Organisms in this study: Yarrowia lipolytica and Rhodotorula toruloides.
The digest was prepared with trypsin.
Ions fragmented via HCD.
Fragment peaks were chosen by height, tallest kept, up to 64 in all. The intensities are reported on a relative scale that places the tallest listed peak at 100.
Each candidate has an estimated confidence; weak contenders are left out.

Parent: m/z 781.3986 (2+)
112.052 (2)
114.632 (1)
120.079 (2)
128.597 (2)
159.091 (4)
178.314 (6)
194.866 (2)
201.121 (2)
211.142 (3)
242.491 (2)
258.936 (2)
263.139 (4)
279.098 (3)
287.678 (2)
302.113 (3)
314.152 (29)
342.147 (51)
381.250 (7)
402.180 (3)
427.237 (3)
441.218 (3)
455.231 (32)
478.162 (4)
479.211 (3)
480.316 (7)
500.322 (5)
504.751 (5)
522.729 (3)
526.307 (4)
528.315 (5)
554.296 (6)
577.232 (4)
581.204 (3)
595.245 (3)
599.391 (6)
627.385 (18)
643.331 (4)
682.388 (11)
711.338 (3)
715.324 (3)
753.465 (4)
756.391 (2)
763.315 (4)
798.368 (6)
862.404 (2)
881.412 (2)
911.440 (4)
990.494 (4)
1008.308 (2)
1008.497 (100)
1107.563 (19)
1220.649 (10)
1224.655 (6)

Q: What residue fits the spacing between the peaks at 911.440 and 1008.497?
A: The gap amounts to 97.057; the matching residue is proline (P) at residue mass 97.053.

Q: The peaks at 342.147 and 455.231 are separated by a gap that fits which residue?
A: Subtraction gives 113.084, which matches the residue mass of leucine or isoleucine (L/I) (113.084).

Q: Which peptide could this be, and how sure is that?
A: C(+125.05)LIVPLSSNSEFK, very strong

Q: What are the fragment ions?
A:
mz,ion
1008.497,y9
342.147,b2
455.231,b3
314.152,a2
1107.563,y10
1220.649,y11
798.368,y7
554.296,b4
504.751,y9 2+
911.440,y8
990.494,y9-H2O
526.307,a4
427.237,a3
211.142,internal PL
201.121,internal LS
120.079,F immonium

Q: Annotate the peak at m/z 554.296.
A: The peak at m/z 554.296 belongs to b4, i.e. the first 4 residues (CLIV), charge 1+.